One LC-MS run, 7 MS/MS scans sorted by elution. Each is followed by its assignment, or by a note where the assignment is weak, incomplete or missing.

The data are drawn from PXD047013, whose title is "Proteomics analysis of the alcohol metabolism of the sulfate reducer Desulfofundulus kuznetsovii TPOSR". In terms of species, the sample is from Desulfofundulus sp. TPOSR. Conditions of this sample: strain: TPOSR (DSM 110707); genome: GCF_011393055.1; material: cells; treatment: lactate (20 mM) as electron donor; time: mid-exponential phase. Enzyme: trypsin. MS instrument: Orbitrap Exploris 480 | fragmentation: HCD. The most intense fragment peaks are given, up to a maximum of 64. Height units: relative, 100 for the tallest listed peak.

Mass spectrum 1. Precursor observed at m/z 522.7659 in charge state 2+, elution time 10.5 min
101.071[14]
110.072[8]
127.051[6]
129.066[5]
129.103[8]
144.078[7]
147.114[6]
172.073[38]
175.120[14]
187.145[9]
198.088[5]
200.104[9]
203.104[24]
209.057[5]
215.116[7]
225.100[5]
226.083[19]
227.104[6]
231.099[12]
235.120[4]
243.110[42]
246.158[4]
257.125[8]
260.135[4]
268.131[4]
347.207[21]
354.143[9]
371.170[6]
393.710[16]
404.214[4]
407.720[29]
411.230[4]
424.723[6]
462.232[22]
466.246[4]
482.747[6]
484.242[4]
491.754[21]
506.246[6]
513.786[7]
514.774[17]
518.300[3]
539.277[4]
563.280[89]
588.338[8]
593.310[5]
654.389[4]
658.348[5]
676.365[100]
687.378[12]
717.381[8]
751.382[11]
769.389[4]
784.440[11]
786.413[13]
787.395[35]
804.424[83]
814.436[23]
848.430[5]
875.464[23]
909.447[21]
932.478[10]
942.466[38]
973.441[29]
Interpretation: TEPEAIQEK
Estimated probability: 0.70
Fragment matches: 101.071 is Q immonium, 129.103 is y1-H2O, 147.114 is y1, 203.104 is a2, 231.099 is b2, 404.214 is y3, 407.720 is y7 2+, 588.338 is y5, 717.381 is y6, 814.436 is y7
Probably co-isolated: NGAQLTDTAR [z=2] - 172.073 is b2, 175.120 is y1, 243.110 is b3, 246.158 is y2, 347.207 is y3, 371.170 is b4, 462.232 is y4, 563.280 is y5, 676.365 is y6, 804.424 is y7, 875.464 is y8, 932.478 is y9

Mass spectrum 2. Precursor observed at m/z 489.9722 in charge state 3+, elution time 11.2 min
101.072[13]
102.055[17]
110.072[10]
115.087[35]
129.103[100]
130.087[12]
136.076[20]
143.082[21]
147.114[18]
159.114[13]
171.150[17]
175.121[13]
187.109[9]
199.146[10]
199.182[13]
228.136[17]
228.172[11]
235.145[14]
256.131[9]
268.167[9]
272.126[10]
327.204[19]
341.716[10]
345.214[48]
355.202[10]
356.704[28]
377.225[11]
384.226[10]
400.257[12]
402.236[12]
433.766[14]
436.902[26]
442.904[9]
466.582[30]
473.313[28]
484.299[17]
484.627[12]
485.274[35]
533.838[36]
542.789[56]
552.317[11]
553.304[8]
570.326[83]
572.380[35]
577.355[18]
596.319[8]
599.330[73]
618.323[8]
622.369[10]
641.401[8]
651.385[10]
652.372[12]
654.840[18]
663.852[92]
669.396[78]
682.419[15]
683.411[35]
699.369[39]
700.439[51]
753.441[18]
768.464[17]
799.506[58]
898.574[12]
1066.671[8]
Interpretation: ASARIIGVVLNQVK
Estimated probability: 0.50
Fragment matches: 101.072 is Q immonium, 129.103 is y1-H2O, 130.087 is y1-NH3, 147.114 is y1, 228.172 is y2-H2O, 327.204 is internal VLN, 400.257 is y7 2+, 484.299 is parent-NH3 3+, 683.411 is y6-NH3, 700.439 is y6, 799.506 is y7

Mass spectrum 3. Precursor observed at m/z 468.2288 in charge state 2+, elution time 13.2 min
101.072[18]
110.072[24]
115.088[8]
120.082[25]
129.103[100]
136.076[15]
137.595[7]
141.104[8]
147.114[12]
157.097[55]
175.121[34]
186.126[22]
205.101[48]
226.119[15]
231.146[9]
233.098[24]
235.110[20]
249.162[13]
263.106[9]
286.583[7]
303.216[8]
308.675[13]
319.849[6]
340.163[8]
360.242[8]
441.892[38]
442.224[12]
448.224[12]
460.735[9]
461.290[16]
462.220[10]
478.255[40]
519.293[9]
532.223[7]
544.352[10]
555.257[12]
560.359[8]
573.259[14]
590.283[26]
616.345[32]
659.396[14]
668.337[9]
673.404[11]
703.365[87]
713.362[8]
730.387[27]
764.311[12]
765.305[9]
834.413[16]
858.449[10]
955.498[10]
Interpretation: TMIQDAEK
Estimated probability: 0.90
Formula: C38H66N10O15S | Calculated mass: 934.4430 Da | Intensity explained: 36% | Protein match: Exopolysaccharide biosynthesis polyprenyl glycosylphosphotransferase (SAMN02745219_01531, A0A1M6FS87) | Order taken from the database: D5-E7
Fragment matches: 101.072 is Q immonium, 129.103 is y1-H2O, 147.114 is y1, 205.101 is a2, 233.098 is b2, 462.220 is y4, 573.259 is y5-NH3, 590.283 is y5, 703.365 is y6, 834.413 is y7

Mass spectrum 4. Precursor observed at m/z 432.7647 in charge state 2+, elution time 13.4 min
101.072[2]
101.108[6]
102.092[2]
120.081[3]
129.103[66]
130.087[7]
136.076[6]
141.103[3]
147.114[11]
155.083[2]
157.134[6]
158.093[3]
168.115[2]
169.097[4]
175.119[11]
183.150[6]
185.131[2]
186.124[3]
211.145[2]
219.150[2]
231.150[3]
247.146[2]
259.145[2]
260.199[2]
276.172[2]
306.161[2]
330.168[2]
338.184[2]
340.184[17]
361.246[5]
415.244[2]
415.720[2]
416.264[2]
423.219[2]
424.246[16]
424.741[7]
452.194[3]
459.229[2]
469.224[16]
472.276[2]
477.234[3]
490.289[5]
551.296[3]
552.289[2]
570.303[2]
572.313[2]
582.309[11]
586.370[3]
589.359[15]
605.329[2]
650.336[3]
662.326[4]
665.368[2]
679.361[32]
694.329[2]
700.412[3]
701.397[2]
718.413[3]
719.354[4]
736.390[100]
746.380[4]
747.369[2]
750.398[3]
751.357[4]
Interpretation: KFVETLK
Estimated probability: 0.80
Fragment matches: 101.108 is a1, 120.081 is F immonium, 129.103 is y1-H2O, 130.087 is y1-NH3, 147.114 is y1, 259.145 is b2-NH3, 260.199 is y2, 276.172 is b2, 361.246 is y3, 424.246 is parent-NH3 2+, 472.276 is y4-H2O, 490.289 is y4, 589.359 is y5, 605.329 is b5, 700.412 is b6-H2O, 701.397 is b6-NH3, 718.413 is b6

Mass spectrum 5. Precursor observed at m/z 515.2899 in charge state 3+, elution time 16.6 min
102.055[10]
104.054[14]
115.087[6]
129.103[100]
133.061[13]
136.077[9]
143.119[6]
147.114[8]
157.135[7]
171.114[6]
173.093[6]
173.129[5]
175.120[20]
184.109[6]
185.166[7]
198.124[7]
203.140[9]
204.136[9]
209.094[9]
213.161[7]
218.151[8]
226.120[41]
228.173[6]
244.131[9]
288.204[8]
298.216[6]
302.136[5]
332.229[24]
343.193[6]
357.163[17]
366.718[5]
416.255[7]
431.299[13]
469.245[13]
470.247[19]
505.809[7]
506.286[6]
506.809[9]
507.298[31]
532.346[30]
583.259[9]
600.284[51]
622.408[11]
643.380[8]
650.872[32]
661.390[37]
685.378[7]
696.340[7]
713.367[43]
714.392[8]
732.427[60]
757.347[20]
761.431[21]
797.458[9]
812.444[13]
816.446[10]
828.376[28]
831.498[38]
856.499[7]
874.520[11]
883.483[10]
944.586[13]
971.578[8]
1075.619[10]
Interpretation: (+42.01)-GKPQM(+15.99)IVAETVKGK
Estimated probability: 0.85
Competing matches: GK(+42.01)PQM(+15.99)IVAETVKGK [0.10]
Formula: C67H118N18O21S | Calculated mass: 1542.8440 Da | Intensity explained: 60% | Protein match: Transketolase (GFC01_14715, A0A6N7IVE3) | Order taken from the database: G1-M5
Fragment matches (top candidate): 102.055 is E immonium, 104.054 is M immonium, 129.103 is y1-H2O, 143.119 is internal VA-CO, 147.114 is y1, 171.114 is internal VA, 185.166 is internal IV-CO, 198.124 is internal PQ-CO, 204.136 is y2, 213.161 is internal IV, 226.120 is internal PQ, 228.173 is internal VK, 302.136 is internal AET, 332.229 is y3, 366.718 is y7 2+, 416.255 is y8 2+, 431.299 is y4, 532.346 is y5, 583.259 is b5-NH3, 600.284 is b5, 643.380 is y6-H2O, 661.390 is y6, 685.378 is a6, 696.340 is b6-NH3, 713.367 is b6, 732.427 is y7, 812.444 is b7, 831.498 is y8, 883.483 is b8, 944.586 is y9

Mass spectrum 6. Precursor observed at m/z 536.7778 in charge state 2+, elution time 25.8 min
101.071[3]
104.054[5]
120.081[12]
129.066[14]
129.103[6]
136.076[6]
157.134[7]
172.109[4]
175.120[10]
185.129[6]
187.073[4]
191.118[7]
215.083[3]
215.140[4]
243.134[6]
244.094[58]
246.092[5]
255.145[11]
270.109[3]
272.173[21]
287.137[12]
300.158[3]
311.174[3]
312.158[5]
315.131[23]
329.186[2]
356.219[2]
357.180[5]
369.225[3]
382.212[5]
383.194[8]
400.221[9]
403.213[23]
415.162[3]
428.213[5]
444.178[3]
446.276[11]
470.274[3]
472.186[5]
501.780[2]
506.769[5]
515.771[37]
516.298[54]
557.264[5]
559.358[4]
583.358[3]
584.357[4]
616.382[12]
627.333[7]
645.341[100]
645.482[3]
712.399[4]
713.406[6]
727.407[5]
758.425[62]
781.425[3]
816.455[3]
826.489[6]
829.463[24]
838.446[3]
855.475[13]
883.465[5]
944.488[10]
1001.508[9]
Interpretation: unidentified

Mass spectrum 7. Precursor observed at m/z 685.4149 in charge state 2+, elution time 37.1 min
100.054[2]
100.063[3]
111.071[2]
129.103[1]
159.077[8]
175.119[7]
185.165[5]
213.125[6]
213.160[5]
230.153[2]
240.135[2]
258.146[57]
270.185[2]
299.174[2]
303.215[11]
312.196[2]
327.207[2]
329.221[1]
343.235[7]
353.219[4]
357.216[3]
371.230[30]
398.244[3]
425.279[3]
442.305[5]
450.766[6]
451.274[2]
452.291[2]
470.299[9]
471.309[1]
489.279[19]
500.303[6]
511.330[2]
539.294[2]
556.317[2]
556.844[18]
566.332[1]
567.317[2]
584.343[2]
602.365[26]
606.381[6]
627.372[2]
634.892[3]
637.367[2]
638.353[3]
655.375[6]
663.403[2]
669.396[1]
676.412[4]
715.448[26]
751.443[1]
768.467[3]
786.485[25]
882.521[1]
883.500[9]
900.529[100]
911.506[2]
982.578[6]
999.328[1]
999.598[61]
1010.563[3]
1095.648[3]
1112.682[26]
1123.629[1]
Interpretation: SGILNK(+42.01)GGVIGGKK
Estimated probability: 0.60
Fragment matches: 129.103 is y1-H2O, 185.165 is internal VI-CO, 213.160 is internal VI, 230.153 is a3, 240.135 is b3-H2O, 258.146 is b3, 270.185 is internal GVI, 327.207 is internal GGVI, 343.235 is a4, 353.219 is b4-H2O, 371.230 is b4, 398.244 is internal LNK(+42.01), 500.303 is y10 2+, 556.844 is y11 2+, 637.367 is b6-H2O, 638.353 is b6-NH3, 655.375 is b6, 676.412 is parent-H2O 2+, 715.448 is y8, 982.578 is y10-NH3, 999.598 is y10, 1095.648 is y11-NH3, 1112.682 is y11